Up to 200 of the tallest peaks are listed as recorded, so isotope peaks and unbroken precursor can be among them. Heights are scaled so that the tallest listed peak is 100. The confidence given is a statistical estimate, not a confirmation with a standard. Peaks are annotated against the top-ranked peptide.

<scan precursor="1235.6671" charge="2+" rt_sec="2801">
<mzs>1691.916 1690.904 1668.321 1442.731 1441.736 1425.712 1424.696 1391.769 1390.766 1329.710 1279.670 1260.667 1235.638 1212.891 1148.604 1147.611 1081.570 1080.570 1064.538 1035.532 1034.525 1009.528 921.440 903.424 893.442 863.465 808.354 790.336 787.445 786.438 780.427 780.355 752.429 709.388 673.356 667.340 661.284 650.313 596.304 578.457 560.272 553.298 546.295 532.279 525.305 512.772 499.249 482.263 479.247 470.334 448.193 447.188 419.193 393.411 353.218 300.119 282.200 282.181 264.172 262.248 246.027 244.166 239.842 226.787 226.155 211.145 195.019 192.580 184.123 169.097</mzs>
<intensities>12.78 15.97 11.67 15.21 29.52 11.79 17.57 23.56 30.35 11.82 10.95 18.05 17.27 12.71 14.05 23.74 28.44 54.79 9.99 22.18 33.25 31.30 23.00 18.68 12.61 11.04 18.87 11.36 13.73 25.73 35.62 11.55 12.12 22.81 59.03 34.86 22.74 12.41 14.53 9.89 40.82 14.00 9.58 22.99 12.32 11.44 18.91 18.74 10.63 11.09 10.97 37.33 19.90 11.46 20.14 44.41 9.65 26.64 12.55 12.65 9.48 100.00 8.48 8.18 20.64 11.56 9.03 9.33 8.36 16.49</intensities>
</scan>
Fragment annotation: 169.10 (b2), 211.15 (internal PL), 226.16 (y2-H2O), 244.17 (y2), 264.17 (b3-H2O), 282.18 (b3), 300.12 (internal PSD), 353.22 (b4), 447.19 (internal PSDF), 448.19 (internal PSDF isotope), 470.33 (y4), 482.26 (internal PLAGE(+14.02)), 525.31 (a6), 553.30 (b6), 560.27 (internal PSDFI), 596.30 (internal PLAGE(+14.02)N), 650.31 (b7-NH3), 661.28 (internal PTYPSD), 667.34 (b7), 673.36 (internal PSDFIL), 752.43 (a8), 780.43 (b8), 863.47 (b9-H2O), 1009.53 (b10), 1080.57 (b11), 1081.57 (b11 isotope), 1260.67 (b13-H2O), 1390.77 (y12), 1391.77 (y12 isotope), 1424.70 (b14-NH3), 1441.74 (b14), 1442.73 (b14 isotope), 1690.90 (y15), 1691.92 (y15 isotope)
Top candidate: APLAGE(+14.02)NITQAPTYPSDFILIPK - 0.85
Mods: methylation on E6 | Chemical formula: C115H180N26O34 | Error: +1.7 ppm | Intensity explained: 62% | Source protein: Hypothetical lipoprotein (Fjoh_0069, A5FNV5) | Location: 126-148

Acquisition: The biological source of the sample is Flavobacterium johnsoniae UW101. Conditions of this sample: strain: UW101; extract: SDS-PAGE gel bands, trypsin digest. The proteins underwent trypsin digestion. Tandem mass spectra were obtained on Orbitrap Fusion Lumos.